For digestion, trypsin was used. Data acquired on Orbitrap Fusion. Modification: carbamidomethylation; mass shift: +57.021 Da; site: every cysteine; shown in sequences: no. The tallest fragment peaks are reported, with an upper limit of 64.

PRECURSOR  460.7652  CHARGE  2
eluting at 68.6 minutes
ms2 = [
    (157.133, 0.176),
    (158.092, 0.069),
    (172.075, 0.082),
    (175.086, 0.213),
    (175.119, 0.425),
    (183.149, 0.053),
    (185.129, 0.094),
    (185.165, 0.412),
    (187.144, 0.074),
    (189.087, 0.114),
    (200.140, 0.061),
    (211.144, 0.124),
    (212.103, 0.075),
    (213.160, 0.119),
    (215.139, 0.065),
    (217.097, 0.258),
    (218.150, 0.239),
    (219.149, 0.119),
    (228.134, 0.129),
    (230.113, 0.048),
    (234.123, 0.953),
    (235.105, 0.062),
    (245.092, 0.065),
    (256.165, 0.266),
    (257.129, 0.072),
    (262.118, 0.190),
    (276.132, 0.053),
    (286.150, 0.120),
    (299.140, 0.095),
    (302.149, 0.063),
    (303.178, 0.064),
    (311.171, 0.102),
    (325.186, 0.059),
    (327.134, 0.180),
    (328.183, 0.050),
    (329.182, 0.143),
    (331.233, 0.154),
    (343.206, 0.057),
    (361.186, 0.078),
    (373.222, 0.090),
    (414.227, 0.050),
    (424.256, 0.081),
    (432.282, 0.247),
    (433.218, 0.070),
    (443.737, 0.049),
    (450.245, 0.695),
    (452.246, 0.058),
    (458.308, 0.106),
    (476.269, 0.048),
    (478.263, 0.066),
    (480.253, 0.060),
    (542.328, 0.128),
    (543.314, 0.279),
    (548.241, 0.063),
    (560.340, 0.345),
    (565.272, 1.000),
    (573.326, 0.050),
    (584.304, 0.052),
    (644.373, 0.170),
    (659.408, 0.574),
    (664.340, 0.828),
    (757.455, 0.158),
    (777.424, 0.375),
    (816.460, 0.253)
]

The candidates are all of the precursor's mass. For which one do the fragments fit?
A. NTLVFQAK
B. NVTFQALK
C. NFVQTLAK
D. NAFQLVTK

C

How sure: firm
Peak assignments:
ion	m/z
y_2	218.150
y_3	331.233
y_4	432.282
y_5	560.340
y_6	659.408
b_2	262.118
b_3	361.186
y_2-H2O	200.140
y_5-H2O	542.328
y_5-NH3	543.314
b_2-NH3	245.092
a_2	234.123
precursor-NH3^2+	452.246
internal-VQT-H2O	311.171
internal-VQT	329.182